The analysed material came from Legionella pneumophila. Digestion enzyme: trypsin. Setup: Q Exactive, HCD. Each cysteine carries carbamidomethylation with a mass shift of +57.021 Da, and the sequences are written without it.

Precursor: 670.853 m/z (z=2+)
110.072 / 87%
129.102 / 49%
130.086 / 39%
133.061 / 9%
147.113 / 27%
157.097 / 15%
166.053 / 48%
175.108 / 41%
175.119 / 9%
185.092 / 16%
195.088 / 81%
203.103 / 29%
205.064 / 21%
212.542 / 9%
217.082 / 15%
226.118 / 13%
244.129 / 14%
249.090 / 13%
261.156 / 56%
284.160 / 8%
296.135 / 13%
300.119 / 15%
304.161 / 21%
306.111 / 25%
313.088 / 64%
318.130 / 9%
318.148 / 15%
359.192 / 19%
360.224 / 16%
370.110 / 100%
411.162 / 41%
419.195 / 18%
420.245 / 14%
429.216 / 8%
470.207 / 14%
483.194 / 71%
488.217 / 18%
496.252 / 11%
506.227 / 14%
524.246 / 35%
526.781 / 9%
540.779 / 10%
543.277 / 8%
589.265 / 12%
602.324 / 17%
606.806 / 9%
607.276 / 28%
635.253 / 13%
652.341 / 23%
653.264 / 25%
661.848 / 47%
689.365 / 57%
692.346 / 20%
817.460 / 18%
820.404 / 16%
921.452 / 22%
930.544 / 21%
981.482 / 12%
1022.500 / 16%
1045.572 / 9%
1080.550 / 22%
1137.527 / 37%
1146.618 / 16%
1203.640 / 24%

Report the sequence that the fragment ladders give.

Precursor m/z 670.853, charge 2+, neutral mass 1339.691 Da.

y ladder, read from the C-terminal end, beginning with water plus a proton (19.018):
y1 147.113: +128.095 = K
y2 261.156: +114.043 = N
y3 360.224: +99.068 = V
y(n) 689.365: +329.141 = a gap of unknown composition
y(n) 817.460: +128.095 = K
y(n) 930.544: +113.084 = L/I
y(n) 1045.572: +115.028 = D
y(n) 1146.618: +101.046 = T
y(n) 1203.640: +57.022 = G
Subtract the last y ion from the whole peptide (MH+): 137.06 = H

We read the b series from the N-terminus, starting from a proton (1.007):
b2 195.088: +194.081 = a gap consistent with G + H
b3 296.135: +101.047 = T
b4 411.162: +115.027 = D
b5 524.246: +113.084 = L/I
b6 652.341: +128.095 = K
b(n) 981.482: +329.141 = a gap of unknown composition
b(n) 1080.550: +99.068 = V
From: last b ion; to: whole peptide (MH+ - H2O); difference: 242.14 = a gap consistent with E + L/I, or K + N

Putting the steps together: HGTDLK[gap 329.141]VNK. This is not a full sequence. I and L are not distinguished.

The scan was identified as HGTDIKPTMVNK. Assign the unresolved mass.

329.141: PTM, 329.141 by calculation
The peptide's calculated mass is 1339.692 Da.

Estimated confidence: 99%
Peak identities: 110.072 (immonium H), 195.088 (b2), 689.365 (y6), 261.156 (y2), 129.102 (y1-H2O), 661.848 (parent-H2O++), 411.162 (b4), 130.086 (y1-NH3), 524.246 (b5), 147.113 (y1), 1203.640 (y11), 652.341 (b6), 1080.550 (b10), 930.544 (y8), 817.460 (y7), 602.324 (y11++), 1146.618 (y10), 360.224 (y3), 217.082 (int. TD), 244.129 (y2-NH3), 296.135 (b3), 981.482 (b9), 496.252 (a5), 540.779 (b10++), 1045.572 (y9), 429.216 (int. PTMV)